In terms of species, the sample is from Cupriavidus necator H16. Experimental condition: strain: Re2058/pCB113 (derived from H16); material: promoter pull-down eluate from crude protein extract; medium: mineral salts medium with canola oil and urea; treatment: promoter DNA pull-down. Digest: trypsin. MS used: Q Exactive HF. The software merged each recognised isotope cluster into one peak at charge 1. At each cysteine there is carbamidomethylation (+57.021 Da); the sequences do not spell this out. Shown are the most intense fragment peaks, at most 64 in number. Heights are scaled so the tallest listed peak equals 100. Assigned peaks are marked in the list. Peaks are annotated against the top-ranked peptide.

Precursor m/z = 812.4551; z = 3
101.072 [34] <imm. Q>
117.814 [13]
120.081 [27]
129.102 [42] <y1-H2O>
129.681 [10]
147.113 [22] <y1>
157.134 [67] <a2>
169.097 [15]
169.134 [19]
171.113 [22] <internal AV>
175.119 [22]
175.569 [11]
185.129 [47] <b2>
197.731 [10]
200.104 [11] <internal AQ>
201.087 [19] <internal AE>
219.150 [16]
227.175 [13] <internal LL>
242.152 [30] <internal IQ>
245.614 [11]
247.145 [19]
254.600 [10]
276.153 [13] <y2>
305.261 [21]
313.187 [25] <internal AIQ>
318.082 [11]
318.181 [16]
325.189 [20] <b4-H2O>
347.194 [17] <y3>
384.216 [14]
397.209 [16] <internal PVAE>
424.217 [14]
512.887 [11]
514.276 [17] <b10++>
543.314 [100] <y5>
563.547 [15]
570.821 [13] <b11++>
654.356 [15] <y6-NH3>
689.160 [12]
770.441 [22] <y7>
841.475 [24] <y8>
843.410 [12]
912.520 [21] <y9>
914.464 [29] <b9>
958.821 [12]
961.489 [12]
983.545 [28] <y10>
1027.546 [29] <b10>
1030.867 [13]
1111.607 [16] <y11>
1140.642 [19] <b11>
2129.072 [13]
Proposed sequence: ALSAKDAQELLAIQAAAVQPVAEK
Assignment confidence: almost certain
Chemical formula: C107H183N29O35
Theoretical neutral mass: 2434.3431 Da
Matched intensity: 67%
Bonds covered: 13 of 23
Residues the ladder does not order: A1-L2, S3-E9, A12-I13, V18-Q19, P20-V21